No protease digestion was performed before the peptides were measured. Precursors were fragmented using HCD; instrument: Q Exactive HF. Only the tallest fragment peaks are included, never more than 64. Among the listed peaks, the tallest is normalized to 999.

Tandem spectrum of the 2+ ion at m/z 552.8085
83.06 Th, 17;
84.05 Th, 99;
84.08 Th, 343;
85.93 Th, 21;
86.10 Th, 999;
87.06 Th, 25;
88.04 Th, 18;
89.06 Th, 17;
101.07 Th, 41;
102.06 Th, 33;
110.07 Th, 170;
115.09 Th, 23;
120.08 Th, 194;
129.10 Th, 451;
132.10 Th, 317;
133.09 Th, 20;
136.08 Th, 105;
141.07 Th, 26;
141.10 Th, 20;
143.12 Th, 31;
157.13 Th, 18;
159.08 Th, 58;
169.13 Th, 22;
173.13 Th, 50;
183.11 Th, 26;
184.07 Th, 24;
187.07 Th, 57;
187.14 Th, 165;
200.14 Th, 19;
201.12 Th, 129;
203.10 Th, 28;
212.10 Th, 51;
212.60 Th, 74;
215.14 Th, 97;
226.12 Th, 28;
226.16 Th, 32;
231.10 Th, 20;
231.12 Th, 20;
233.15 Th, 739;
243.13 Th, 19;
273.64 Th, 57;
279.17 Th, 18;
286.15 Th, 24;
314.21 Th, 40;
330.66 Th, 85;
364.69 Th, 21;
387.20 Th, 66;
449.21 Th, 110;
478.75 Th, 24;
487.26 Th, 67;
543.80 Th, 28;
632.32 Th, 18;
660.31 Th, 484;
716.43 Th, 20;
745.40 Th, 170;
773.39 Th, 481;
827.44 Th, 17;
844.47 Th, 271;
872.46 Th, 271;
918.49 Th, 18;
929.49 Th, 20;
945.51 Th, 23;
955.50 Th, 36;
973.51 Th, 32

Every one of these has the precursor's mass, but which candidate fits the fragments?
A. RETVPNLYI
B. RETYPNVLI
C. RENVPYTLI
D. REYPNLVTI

(D)

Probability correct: 0.99
Peak identities: 86.10 [immonium L/I]; 233.15 [y2]; 660.31 [b5]; 773.39 [b6]; 132.10 [y1]; 872.46 [b7]; 844.47 [a7]; 745.40 [a6]; 201.12 [int(VT)]; 449.21 [b3]; 136.08 [immonium Y]; 84.05 [immonium E-H2O]; 215.14 [y2-H2O]; 330.66 [b5²⁺]; 487.26 [b8²⁺]; 387.20 [b6²⁺]; 273.64 [b4²⁺]; 212.10 [int(PN)]; 173.13 [int(VT-CO)]; 314.21 [y3-H2O]; 955.50 [b8-H2O]; 102.06 [immonium E]; 973.51 [b8]; 543.80 [p-H2O²⁺]; 183.11 [int(VT-H2O)]; 87.06 [immonium N]; 286.15 [b2]; 478.75 [b8-NH3²⁺]; 945.51 [a8]; 632.32 [a5]